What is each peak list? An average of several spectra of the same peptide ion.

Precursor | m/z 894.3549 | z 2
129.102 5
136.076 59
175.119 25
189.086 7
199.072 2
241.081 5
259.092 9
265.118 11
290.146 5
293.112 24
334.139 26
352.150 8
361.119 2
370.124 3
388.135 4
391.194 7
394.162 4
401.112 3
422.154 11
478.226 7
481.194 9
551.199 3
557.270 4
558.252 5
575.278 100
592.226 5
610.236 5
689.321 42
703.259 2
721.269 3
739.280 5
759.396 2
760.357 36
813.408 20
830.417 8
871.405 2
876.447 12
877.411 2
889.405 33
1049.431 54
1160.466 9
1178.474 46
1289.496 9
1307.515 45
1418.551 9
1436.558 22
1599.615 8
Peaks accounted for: 175.119 (y1), 290.146 (y2), 391.194 (y3), 478.226 (y4), 575.278 (y5), 689.321 (y6), 760.357 (y7), 889.405 (y8), 1049.431 (y9), 1178.474 (y10), 1307.515 (y11), 1436.558 (y12), 1599.615 (y13), 189.086 (b2), 352.150 (b3), 481.194 (b4), 610.236 (b5), 739.280 (b6), 557.270 (y5-H2O), 558.252 (y5-NH3), 1160.466 (y10-H2O), 1289.496 (y11-H2O), 1418.551 (y12-H2O), 334.139 (b3-H2O), 592.226 (b5-H2O), 721.269 (b6-H2O), 241.081 (internal EE-H2O), 259.092 (internal EE), 265.118 (internal TY), 293.112 (internal YE), 361.119 (internal C(+57.02)EA), 370.124 (internal EEE-H2O), 388.135 (internal EEE), 394.162 (internal TYE), 422.154 (internal YEE), 551.199 (internal YEEE), 136.076 (immonium Y)
Sequences that fit:
#1 STYEEEC(+57.02)EANPSTDR | 99%
Mods: carbamidomethylation on C7; Calculated monoisotopic mass: 1786.6952 Da; Share of listed intensity explained: 92%; Residues the ladder does not order: S1-T2

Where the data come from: Organism of origin: Escherichia coli. Fragmentation = HCD.